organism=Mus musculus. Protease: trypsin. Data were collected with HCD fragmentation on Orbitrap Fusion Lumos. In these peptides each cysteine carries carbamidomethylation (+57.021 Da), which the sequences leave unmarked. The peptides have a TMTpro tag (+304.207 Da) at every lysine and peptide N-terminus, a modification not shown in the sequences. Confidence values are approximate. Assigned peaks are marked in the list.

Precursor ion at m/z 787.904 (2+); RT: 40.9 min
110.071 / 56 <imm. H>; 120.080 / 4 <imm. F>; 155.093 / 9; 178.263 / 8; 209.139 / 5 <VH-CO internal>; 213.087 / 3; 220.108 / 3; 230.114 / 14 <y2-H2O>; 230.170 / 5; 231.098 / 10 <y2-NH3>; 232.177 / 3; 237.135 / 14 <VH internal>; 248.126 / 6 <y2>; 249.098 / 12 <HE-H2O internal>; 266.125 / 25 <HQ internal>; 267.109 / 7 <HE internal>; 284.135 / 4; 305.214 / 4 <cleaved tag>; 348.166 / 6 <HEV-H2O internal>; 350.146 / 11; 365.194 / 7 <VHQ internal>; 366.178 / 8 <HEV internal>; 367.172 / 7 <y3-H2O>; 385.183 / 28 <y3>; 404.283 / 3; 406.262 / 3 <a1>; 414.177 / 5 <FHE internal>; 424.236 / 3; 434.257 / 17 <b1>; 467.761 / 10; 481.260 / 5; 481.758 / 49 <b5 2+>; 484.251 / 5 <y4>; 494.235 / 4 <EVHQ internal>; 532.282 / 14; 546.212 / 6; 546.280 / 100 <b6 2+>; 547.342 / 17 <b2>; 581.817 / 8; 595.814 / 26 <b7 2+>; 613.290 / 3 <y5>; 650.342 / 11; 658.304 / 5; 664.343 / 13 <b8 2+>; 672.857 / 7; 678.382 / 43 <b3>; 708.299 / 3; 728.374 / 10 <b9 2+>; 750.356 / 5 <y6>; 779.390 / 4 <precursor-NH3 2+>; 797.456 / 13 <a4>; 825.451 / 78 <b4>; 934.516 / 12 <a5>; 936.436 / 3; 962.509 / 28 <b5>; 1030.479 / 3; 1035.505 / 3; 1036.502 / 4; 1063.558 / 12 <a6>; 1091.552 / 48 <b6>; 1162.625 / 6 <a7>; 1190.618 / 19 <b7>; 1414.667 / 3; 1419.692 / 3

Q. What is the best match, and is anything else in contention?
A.
  ELMFHEVHQT (0.99)

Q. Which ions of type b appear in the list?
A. b1, b2, b3, b4, b5, b6, b7, b8 and b9.

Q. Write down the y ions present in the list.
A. y2, y3, y4, y5 and y6.